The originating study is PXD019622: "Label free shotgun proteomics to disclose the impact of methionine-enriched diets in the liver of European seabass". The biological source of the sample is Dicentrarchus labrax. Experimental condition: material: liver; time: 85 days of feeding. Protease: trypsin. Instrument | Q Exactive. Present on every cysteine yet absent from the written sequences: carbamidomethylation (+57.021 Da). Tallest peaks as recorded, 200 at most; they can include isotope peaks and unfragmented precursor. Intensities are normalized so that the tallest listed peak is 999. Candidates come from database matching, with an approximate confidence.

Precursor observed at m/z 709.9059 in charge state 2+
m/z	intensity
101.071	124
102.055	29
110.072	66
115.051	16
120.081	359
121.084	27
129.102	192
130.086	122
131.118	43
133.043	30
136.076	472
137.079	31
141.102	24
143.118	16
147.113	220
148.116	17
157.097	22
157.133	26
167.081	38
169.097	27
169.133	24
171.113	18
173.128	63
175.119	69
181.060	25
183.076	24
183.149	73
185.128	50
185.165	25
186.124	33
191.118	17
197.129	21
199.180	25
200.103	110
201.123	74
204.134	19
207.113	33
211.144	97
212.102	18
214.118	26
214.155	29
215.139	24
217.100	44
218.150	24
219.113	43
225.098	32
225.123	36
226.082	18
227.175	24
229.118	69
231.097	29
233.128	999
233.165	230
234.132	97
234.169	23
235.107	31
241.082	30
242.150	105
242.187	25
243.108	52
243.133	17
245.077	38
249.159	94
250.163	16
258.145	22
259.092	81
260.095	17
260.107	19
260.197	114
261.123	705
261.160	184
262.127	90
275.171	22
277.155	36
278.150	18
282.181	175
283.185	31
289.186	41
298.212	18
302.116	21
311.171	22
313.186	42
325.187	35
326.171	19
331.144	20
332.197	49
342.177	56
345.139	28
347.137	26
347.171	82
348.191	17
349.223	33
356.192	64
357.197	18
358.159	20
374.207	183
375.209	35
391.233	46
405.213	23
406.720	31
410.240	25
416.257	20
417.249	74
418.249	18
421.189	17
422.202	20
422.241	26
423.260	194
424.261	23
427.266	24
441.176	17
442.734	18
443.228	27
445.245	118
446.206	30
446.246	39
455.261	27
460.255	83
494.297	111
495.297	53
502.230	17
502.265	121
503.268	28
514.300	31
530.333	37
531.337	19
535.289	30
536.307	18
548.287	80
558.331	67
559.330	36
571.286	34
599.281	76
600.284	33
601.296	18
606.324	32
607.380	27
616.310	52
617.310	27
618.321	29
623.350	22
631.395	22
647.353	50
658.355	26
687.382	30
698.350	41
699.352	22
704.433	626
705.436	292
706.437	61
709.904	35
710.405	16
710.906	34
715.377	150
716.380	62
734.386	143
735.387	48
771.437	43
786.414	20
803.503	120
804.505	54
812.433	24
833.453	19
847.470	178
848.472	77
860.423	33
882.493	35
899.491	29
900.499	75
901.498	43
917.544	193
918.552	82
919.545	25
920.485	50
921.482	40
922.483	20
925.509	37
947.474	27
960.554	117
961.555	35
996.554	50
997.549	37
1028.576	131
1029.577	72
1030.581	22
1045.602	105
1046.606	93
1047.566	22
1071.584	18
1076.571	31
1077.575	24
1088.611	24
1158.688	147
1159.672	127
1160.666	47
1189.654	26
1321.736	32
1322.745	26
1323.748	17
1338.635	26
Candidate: PYLQNVPLAYLK (confidence 99%)
PTMs: none; Monoisotopic mass: 1417.7969 Da; Precursor mass error: +0.2 ppm; Intensity explained: 61%; Source protein: NADH dehydrogenase [ubiquinone] 1 alpha subcomplex subunit 10, mitochondrial (ndufa10, A0A8P4GQC3); Location: 224-235; Organism: Dicentrarchus labrax; Order taken from the database: P1-Y2
Ion assignments: y(1) 147.113, y(2) 260.197, y(3) 423.260, y(4) 494.297, y(5) 607.380, y(6) 704.433, y(7) 803.503, y(8) 917.544, y(9) 1045.602, y(10) 1158.688, b(2) 261.123, b(3) 374.207, b(4) 502.265, b(5) 616.310, b(6) 715.377, b(7) 812.433, b(8) 925.509, b(9) 996.554, y(1)-H2O 129.102, y(1)-NH3 130.086, y(2)-H2O 242.187, y(9)-NH3 1028.576, b(5)-NH3 599.281, b(6)-NH3 698.350, a(2) 233.128, a(6) 687.382, parent 2+ 709.904, internal-LA-CO 157.133, internal-VP-CO 169.133, internal-PL-CO 183.149, internal-LA 185.128, internal-NV-CO 186.124, internal-VP 197.129, internal-AY-CO 207.113, internal-PL 211.144, internal-NV 214.118, internal-LQ-CO 214.155, internal-AY 235.107, internal-LQ 242.150, internal-QN 243.108, internal-YL-CO 249.159, internal-YL 277.155, internal-PLA 282.181, internal-NVP 311.171, internal-QNV 342.177, internal-LAY 348.191, internal-LQN 356.192, internal-YLQ 405.213, internal-PLAY 445.245, internal-LQNV 455.261, internal-PLAYL 558.331, immonium Q 101.071, immonium Y 136.076, immonium Y iso1 137.079, y(1) iso1 148.116, a(2) iso1 234.132, internal-YL-CO iso1 250.163, b(2) iso1 262.127, internal-PLA iso1 283.185, internal-LQN iso1 357.197, b(3) iso1 375.209, y(3) iso1 424.261, internal-PLAY iso1 446.246, y(4) iso1 495.297, b(4) iso1 503.268, internal-PLAYL iso1 559.330, b(5)-NH3 iso1 600.284, b(5) iso1 617.310, b(6)-NH3 iso1 699.352, y(6) iso1 705.436, y(6) iso2 706.437, parent 2+ iso1 710.405, b(6) iso1 716.380, y(7) iso1 804.505, y(8) iso1 918.552, b(9) iso1 997.549, y(9)-NH3 iso1 1029.577, y(9)-NH3 iso2 1030.581, y(9) iso1 1046.606